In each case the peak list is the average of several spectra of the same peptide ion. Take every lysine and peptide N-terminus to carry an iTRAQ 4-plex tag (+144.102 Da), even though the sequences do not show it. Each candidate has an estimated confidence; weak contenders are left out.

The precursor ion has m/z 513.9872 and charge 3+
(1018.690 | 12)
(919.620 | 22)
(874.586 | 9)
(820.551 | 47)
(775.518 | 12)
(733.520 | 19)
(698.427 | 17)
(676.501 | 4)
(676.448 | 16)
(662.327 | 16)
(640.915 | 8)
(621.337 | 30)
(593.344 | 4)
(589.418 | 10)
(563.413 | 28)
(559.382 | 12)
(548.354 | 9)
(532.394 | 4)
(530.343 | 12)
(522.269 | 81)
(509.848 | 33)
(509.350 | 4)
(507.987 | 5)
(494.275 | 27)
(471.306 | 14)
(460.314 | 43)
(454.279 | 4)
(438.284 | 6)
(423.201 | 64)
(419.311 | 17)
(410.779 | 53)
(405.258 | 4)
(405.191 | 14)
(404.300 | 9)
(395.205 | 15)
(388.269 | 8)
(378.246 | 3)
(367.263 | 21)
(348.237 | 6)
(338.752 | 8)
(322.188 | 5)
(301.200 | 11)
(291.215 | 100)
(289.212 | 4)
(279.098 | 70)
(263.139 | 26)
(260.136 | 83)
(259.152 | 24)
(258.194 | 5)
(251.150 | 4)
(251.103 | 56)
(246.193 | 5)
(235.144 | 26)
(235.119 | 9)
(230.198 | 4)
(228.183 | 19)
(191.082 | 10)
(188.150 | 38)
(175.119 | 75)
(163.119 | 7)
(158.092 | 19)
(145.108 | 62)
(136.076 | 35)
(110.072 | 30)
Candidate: DYVVVSGLKK
Estimated probability: 99%
Alternative assignments: none close
Modifications: only the fixed ones; Elemental formula: C63[13C]9H122N15[15N]3O18; Calculated monoisotopic mass: 1538.9397 Da; Intensity explained: 61%; Residues the ladder does not order: none
Fragment assignments:
- imm. Y, 136.076
- tag ion, 145.108
- internal YV-CO, 235.144
- b1, 260.136
- internal YV, 263.139
- y1, 291.215
- y3(2+), 338.752
- y4(2+), 367.263
- a2, 395.205
- b2-H2O, 405.191
- y5(2+), 410.779
- b2, 423.201
- y6(2+), 460.314
- a3, 494.275
- p-H2O(3+), 507.987
- y7(2+), 509.848
- b3, 522.269
- internal SGLK, 530.343
- y8(2+), 559.382
- y2, 563.413
- a4, 593.344
- b4, 621.337
- y9(2+), 640.915
- y3, 676.501
- y4, 733.520
- y5, 820.551
- y6, 919.620
- y7, 1018.690

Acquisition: Sample from Plasmodium falciparum. Fragmentation = HCD.